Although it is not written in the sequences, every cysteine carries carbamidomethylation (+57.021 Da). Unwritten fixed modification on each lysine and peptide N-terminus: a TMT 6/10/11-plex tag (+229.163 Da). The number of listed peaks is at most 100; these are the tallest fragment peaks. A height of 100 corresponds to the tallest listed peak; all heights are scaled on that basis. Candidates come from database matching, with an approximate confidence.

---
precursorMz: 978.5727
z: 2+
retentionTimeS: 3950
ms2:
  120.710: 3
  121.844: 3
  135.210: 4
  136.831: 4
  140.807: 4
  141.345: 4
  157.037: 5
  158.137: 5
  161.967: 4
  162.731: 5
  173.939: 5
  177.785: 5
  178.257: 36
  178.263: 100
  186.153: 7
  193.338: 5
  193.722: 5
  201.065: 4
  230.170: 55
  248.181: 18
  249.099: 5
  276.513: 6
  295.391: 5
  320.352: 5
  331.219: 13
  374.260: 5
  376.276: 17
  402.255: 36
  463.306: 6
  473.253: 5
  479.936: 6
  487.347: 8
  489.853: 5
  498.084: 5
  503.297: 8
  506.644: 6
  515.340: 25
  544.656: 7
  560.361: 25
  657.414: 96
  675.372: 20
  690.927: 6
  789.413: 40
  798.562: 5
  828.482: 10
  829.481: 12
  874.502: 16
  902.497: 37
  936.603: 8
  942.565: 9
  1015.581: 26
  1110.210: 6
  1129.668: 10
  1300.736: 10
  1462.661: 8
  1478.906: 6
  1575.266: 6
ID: TAICNLILGNPPSK
Est. probability: 0.99
PTMs: only the fixed ones
Elemental formula: C81[13C]8H152N20[15N]2O24S
Monoisotopic mass: 1955.1280 Da
Share of listed intensity explained: 54%
Bond coverage: 12 of 13
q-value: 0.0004
Observed mass: 1955.131 Da
Assignments: 376.28 (y1); 463.31 (y2); 560.36 (y3); 657.41 (y4); 828.48 (y6); 331.22 (b1); 402.26 (b2); 515.34 (b3); 675.37 (b4); 789.41 (b5); 902.50 (b6); 1015.58 (b7); 374.26 (a2); 487.35 (a3); 874.50 (a6); 230.17 (intact tag)

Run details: The sample was obtained from Cricetulus griseus. The protein sample was treated with trypsin for digestion. Spectra were recorded on Orbitrap Fusion Lumos using HCD fragmentation.